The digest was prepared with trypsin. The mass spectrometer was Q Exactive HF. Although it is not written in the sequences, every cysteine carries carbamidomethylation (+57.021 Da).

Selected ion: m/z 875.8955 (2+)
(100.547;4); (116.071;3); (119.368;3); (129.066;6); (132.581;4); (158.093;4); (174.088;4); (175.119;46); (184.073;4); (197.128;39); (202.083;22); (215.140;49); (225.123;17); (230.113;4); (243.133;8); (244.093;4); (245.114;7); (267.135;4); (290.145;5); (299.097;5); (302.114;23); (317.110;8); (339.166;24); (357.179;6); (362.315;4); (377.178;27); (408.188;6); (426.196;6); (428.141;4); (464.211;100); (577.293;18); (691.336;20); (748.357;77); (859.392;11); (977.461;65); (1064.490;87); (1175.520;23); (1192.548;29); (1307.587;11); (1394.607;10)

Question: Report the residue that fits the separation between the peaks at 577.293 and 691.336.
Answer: They sit 114.043 apart, and that matches asparagine (N) (residue mass 114.043).

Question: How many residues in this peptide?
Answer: Length: 16 residues.

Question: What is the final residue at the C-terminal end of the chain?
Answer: R, arginine.

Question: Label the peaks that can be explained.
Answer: y1-NH3 158.093, NS-CO internal 174.088, y1 175.119, NS-H2O internal 184.073, NS internal 202.083, a2 215.140, b2-H2O 225.123, TQ internal 230.113, b2 243.133, DQ internal 244.093, y2 290.145, NSD-H2O internal 299.097, NSD internal 317.110, b3-H2O 339.166, b3 357.179, y3 377.178, b4-H2O 426.196, y4 464.211, y5 577.293, y6 691.336, y7 748.357, y8-NH3 859.392, y9 977.461, y10 1064.490, y11-NH3 1175.520, y11 1192.548, y12 1307.587, y13 1394.607

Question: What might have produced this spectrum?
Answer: EINSDQSTQGNISSDR
Probability: 0.99

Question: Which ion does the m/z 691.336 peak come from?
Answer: At m/z 691.336 the ion is y6, which denotes the last 6 residues (NISSDR), charge 1+.

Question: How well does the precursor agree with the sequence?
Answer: The theoretical m/z is 875.8956, which gives an error of -0.1 ppm.

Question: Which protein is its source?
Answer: Sister chromatid cohesion protein PDS5 homolog A (Pds5a, Q6A026), residues 1219 to 1234.